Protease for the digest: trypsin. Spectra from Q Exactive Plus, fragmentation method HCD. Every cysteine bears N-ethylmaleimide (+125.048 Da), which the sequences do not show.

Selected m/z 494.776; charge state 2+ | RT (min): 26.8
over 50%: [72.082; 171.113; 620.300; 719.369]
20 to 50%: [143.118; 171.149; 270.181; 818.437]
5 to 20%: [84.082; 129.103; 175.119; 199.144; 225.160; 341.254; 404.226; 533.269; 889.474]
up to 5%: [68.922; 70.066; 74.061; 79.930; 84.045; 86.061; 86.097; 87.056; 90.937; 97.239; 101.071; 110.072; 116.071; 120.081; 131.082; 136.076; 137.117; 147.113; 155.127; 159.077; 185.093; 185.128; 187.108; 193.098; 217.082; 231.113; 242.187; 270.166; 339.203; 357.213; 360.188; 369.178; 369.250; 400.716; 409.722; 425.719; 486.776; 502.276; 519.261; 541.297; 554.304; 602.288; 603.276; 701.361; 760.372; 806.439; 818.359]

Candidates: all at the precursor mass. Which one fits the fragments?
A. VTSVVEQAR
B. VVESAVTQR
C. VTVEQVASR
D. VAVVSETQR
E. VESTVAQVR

Option: D; peptide: VAVVSETQR. Number of matched b and y ions: 2 for A, 4 for B, 2 for C, 12 for D and 2 for E.

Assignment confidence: 99%
Ion assignments: 72.08 is V immonium | 74.06 is T immonium | 84.05 is E-H2O immonium | 101.07 is Q immonium | 143.12 is a2 | 171.11 is b2 | 171.15 is int VV-CO | 175.12 is y1 | 187.11 is int VS | 199.14 is int VV | 217.08 is int SE | 242.19 is a3 | 270.18 is b3 | 341.25 is a4 | 357.21 is int AVVS | 360.19 is y6²⁺ | 369.25 is b4 | 400.72 is y7-H2O²⁺ | 404.23 is y3 | 409.72 is y7²⁺ | 533.27 is y4 | 602.29 is y5-H2O | 603.28 is y5-NH3 | 620.30 is y5 | 701.36 is y6-H2O | 719.37 is y6 | 818.44 is y7 | 889.47 is y8